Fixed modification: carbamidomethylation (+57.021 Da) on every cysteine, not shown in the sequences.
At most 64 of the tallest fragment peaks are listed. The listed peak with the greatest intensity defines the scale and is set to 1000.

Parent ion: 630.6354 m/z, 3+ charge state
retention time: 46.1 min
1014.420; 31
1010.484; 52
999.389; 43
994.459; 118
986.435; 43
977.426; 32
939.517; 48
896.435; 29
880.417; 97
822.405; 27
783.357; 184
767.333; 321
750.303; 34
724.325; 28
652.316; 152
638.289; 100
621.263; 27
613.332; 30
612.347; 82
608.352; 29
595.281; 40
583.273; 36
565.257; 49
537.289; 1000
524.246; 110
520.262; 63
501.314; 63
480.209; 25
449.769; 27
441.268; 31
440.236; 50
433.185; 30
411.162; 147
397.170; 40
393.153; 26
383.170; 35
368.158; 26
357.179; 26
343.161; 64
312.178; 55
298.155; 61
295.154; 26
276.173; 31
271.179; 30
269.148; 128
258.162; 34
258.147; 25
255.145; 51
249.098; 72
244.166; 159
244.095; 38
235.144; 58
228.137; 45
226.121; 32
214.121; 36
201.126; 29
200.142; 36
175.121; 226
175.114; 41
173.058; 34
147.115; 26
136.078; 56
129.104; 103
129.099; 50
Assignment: (+43.01)-ETHLNELNIMDPQHR
Certainty: 99%
Chemical formula: C78H124N26O27S
Theoretical neutral mass: 1888.8850 Da
Intensity explained: 65%
Order not shown by the fragments: T2-H3
Matched peaks: b1 173.058; y1 175.121; internal PQ 226.121; internal LN 228.137; internal NE 244.095; y4++ 269.148; y2-NH3 295.154; y2 312.178; internal LNE 357.179; a3 383.170; b3-H2O 393.153; b3 411.162; y3 440.236; y4-NH3 520.262; b4 524.246; y4 537.289; b5-NH3 621.263; b5 638.289; y5 652.316; b6-NH3 750.303; b6 767.333; y6 783.357; b7 880.417; y7 896.435; b8-NH3 977.426; b8 994.459; y8 1010.484

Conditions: Sample: Homo sapiens. Conditions of this sample: clinical group: histologically normal; time: adult; material: monocytes; extract: basic reversed-phase peptide fractionation; method: basic reversed-phase fractionation, LTQ Orbitrap Elite; fraction: 04. Proteolysis: trypsin. These are HCD spectra.